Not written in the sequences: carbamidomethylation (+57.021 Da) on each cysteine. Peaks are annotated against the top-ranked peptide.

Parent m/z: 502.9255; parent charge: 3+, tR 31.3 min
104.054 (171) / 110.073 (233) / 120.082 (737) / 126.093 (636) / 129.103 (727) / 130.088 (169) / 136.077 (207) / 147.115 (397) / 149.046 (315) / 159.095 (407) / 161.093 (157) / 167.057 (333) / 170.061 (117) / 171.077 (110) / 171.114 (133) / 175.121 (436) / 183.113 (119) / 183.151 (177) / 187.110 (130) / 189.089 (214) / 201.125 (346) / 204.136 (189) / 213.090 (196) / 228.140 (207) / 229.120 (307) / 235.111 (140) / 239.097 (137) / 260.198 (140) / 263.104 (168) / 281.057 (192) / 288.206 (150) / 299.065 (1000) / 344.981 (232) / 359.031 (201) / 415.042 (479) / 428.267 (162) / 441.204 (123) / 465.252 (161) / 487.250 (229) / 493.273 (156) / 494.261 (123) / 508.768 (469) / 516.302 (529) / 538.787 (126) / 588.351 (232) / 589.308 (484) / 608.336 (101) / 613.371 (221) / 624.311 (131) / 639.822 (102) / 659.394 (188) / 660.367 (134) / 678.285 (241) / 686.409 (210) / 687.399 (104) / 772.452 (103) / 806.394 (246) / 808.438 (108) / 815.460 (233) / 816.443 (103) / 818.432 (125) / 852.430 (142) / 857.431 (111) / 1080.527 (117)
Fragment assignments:
Imm-H 110.073
y1-H2O 129.103
y1-NH3 130.088
y1 147.115
y2-NH3 187.110
a2 201.125
y2 204.136
b2 229.120
y5 487.250
y11²⁺ 589.308
y6 624.311
y12²⁺ 639.822
y8 852.430
y10 1080.527
Ranking:
1. IDTPDIDIHGPEGK (prob. 0.99)
Elemental formula: C65H103N17O24 | Theoretical neutral mass: 1505.7362 Da | Mass error: +12.3 ppm | Share of listed intensity explained: 24% | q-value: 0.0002 | Organism: Homo sapiens | Stretches of unproven order: I1-D2, D5-I6, D7-I8, G10-E12

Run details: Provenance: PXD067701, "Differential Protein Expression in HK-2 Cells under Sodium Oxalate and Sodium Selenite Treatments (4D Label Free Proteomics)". Sample: Homo sapiens. Recorded for this sample: strain: HK-2; material: cells. Digest: trypsin. The peptide ions were fragmented by HCD; the mass spectrometer was Q Exactive.